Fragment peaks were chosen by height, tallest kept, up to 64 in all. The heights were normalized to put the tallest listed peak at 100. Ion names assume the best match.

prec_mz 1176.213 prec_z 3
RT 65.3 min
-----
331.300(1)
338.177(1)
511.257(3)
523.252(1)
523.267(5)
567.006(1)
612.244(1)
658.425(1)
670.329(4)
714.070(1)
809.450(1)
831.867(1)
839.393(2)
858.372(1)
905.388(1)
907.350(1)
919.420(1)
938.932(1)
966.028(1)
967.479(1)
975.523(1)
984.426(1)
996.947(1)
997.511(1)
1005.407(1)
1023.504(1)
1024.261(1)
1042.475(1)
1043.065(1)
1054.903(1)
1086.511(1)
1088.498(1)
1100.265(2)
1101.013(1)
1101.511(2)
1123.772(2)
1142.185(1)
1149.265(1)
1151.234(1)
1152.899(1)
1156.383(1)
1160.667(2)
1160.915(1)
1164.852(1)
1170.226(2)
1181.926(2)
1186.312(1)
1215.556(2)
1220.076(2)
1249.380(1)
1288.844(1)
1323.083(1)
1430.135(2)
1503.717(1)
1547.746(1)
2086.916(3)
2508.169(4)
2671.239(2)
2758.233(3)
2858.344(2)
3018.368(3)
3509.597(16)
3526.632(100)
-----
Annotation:
mz,ion
338.177,y2
523.267,y4
670.329,y5
997.511,y8
511.257,b4
2086.916,b20
1323.083,b25++
2758.233,b26
1170.226,precursor-H2O+++
3526.632,precursor
Rank 1: ISFYMTNYGEEGTHVGSAAALDNTDLVFGQYR
Posterior probability: 0.90
Calculated monoisotopic mass: 3525.6147 Da
Bonds covered: 8 of 31
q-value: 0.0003
Protein: 2-oxoisovalerate dehydrogenase subunit alpha, mitochondrial (BCKDHA, P12694)
Protein's organism: Homo sapiens

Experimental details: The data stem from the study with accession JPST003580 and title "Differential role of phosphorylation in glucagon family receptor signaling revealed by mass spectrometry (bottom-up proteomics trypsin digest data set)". The sample was obtained from Homo sapiens. Recorded for this sample: strain: FreeStyle 293-F; material: cells; treatment: biotinylated GCGR agonist; dose: 1 µM; time: 10 min. Proteins were digested with trypsin.